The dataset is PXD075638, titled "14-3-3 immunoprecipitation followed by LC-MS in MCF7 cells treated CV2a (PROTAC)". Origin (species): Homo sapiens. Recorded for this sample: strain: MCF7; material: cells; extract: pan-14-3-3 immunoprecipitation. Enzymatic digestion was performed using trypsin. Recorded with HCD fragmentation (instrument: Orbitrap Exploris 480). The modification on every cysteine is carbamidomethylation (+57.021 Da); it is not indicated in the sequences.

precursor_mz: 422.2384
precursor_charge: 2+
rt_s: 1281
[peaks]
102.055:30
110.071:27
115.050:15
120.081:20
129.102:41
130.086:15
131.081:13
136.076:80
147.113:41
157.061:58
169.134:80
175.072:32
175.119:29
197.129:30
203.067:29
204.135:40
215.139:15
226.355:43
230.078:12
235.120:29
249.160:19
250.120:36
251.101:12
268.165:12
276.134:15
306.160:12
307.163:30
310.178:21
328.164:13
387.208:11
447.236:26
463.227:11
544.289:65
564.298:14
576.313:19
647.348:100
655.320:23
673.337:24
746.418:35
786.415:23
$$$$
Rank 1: PVALNSSR - 0.99
Modified residues: none; Error: +1.5 ppm; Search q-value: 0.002; Species: Homo sapiens; Measured neutral mass: 842.462 Da; Specificity: one end was not made by the enzyme; Order not shown by the fragments: N5-S7
Interpreted peaks: 169.134: a2, 175.119: y1, 197.129: b2, 268.165: b3, 463.227: y4, 576.313: y5, 647.348: y6, 746.418: y7